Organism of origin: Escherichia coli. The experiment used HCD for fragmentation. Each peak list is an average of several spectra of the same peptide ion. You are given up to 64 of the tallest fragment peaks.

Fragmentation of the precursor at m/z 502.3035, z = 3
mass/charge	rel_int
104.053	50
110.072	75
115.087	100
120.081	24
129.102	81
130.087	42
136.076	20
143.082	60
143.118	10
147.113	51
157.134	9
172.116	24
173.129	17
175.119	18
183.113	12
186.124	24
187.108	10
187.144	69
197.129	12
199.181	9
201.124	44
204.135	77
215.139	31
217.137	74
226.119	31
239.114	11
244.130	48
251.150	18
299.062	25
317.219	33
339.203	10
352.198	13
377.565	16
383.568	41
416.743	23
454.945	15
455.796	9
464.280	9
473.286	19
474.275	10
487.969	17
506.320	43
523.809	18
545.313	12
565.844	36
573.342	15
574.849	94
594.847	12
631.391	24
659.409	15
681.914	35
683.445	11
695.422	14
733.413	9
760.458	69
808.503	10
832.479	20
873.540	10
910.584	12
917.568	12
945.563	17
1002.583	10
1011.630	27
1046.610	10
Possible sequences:
* [Carbamyl]-VTIHTARPGIVIGK	99%
Modifications: carbamylation on the N-terminus
Molecular formula: C67H117N21O18
Bonds covered: 10 of 13
Source protein: Small ribosomal subunit protein uS3 (rpsC, P0A7V3)
Residues the ladder does not order: A6-R7, P8-I10
Peak identities:
* 115.087 = a1
* 574.849 = y11++
* 129.102 = y1-H2O
* 204.135 = y2
* 110.072 = Imm-H
* 187.144 = int(TI-CO)
* 143.082 = b1
* 147.113 = y1
* 244.130 = b2
* 506.320 = y10++
* 130.087 = y1-NH3
* 383.568 = y11+++
* 565.844 = y11-H2O++
* 681.914 = y13++
* 317.219 = y3
* 226.119 = b2-H2O
* 215.139 = int(TI)
* 1011.630 = y10
* 186.124 = y2-H2O
* 631.391 = y12++
* 251.150 = int(IH)
* 454.945 = y13+++
* 352.198 = int(TIH)
* 910.584 = y9
* 197.129 = int(TI-H2O)
* 545.313 = b10++
* 594.847 = b11++
* 683.445 = y7
* 239.114 = int(HT)
* 187.108 = y2-NH3
* 339.203 = b3-H2O
* 455.796 = y9++